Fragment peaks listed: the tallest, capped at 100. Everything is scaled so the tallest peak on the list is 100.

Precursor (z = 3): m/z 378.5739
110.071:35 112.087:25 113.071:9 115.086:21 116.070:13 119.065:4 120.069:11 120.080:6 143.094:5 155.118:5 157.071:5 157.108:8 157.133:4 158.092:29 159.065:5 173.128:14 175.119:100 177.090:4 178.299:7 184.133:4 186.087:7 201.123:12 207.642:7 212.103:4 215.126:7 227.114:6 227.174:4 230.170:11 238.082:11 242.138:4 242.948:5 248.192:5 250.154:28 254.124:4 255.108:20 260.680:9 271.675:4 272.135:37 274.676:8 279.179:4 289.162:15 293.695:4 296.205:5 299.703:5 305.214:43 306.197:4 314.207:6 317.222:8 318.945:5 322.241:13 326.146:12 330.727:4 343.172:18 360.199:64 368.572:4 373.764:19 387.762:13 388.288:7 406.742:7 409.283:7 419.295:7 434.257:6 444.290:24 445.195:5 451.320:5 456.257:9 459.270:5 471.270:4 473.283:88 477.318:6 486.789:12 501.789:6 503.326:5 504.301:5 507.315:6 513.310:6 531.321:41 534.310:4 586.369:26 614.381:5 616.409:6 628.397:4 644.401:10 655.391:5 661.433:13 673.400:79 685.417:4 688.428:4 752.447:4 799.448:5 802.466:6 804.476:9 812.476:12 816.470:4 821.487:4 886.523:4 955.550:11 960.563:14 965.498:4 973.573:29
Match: [+304.2071]-RSILANR
P(correct): 0.99
Competing matches: none
Chemical formula: C42[13C]7H89N15[15N]2O13 | Precursor error: -0.2 ppm | Intensity explained: 53% | Backbone bonds with an ion: 6 of 6 | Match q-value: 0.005 | Source protein: Organic solute transporter subunit beta (Slc51b, Q80WK2) | Taxon: Mus musculus | Stretches of unproven order: none
Interpreted peaks: 112.087 (imm(R-NH3)), 157.108 (y1-H2O), 158.092 (y1-NH3), 173.128 (SI-CO internal), 175.119 (y1), 186.087 (AN internal), 201.123 (SI internal), 227.174 (IL internal), 272.135 (y2-NH3), 274.676 (b2++), 289.162 (y2), 305.214 (tag ion), 314.207 (SIL internal), 343.172 (y3-NH3), 360.199 (y3), 387.762 (b4++), 456.257 (y4-NH3), 473.283 (y4), 531.321 (b2-NH3), 586.369 (y5), 644.401 (b3-NH3), 655.391 (y6-H2O), 661.433 (b3), 673.400 (y6)

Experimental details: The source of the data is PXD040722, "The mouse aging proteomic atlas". Derived from Mus musculus. Recorded for this sample: strain: C57BL/6J; genotype: wild type; mixed in run: ages 6, 15, 24 and 30 months. Protein cleavage by trypsin. Instrument used: Orbitrap Fusion Lumos.